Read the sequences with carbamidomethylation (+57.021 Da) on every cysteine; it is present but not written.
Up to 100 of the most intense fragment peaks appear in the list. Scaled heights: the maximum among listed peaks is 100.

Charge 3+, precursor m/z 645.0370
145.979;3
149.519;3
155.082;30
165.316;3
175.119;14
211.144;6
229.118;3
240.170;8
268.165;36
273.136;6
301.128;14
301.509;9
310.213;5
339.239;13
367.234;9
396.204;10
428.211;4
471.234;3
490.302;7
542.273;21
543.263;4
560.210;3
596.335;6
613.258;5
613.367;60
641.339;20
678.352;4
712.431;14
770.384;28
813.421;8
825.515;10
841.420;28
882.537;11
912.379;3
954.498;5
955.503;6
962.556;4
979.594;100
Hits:
1. HYIGAVEAIPGIVPLVER | 99%
Mods: none; Formula: C90H145N23O24; Calculated monoisotopic mass: 1932.0833 Da; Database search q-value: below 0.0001; Neutral mass: 1932.089 Da; Residues whose order the peaks leave open: H1-Y2, I3-G4, P14-E17
Matched peaks: 979.594 (y9), 613.367 (y5), 268.165 (int(IPG)), 155.082 (int(PG)), 841.420 (b8), 770.384 (b7), 542.273 (b5), 641.339 (b6), 301.128 (b2), 175.119 (y1), 712.431 (y6), 882.537 (y8), 825.515 (y7), 396.204 (b3-H2O), 367.234 (int(PGIV)), 813.421 (a8), 490.302 (y9(2+)), 596.335 (y5-NH3), 273.136 (a2), 211.144 (int(IP)), 310.213 (int(IVP)), 954.498 (b9), 962.556 (y9-NH3), 229.118 (int(VE)), 471.234 (b4)

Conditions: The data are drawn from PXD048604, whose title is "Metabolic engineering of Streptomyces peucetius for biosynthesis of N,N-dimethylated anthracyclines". The analysed material came from Streptomyces peucetius subsp. caesius. Protease for the digest: trypsin. The fragmentation method was HCD, and the measurements were made on Q Exactive HF.